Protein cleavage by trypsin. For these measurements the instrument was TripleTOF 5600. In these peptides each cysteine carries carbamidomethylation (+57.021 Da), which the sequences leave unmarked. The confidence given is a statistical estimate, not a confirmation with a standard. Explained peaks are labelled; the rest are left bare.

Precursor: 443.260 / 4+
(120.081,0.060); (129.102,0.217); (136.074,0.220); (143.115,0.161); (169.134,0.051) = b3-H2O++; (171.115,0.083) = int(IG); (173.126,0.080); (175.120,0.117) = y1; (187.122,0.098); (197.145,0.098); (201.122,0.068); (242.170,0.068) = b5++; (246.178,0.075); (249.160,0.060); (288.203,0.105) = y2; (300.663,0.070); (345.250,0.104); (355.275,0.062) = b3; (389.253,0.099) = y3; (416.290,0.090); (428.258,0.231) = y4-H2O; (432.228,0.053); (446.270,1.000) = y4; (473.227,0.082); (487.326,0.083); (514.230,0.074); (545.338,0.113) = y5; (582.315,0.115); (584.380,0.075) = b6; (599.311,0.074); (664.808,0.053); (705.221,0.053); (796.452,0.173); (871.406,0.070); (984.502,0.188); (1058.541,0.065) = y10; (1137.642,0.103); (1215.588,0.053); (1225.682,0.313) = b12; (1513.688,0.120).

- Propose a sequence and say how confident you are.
    KIIGATKPVDSDVGTIR | near certain, 99%